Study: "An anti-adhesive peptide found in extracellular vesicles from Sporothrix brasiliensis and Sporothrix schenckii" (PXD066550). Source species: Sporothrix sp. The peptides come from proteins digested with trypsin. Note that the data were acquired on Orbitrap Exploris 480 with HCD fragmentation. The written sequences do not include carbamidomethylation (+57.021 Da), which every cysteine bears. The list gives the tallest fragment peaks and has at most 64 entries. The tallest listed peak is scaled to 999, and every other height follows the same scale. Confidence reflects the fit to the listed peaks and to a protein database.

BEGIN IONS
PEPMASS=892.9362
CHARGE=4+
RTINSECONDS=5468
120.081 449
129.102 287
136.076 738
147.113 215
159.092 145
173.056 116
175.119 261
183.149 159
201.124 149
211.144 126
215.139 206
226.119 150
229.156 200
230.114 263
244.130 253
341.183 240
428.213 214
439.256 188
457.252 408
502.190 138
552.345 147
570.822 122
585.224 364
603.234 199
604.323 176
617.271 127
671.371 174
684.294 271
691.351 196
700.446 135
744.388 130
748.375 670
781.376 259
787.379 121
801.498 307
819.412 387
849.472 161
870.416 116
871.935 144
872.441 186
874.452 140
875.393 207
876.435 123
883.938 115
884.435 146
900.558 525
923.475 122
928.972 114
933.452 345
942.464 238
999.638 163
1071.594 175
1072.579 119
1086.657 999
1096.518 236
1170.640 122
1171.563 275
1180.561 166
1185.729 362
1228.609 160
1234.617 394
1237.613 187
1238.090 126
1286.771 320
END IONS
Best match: (carb)-NMLIRPPPEELEHFHPDYTIYNAGSFPANR - very weak, 35%; alternatively something unlisted - moderate, 65%
Measured neutral mass: 3567.716 Da
Labelled peaks: 175.119 y1; 457.252 y4; 604.323 y5; 691.351 y6; 748.375 y7; 819.412 y8; 933.452 y9; 1096.518 y10; 671.371 b5; 942.464 b15 2+; 1180.561 b19 2+; 787.379 b19 3+; 1171.563 b19-H2O 2+; 120.081 immonium F; 136.076 immonium Y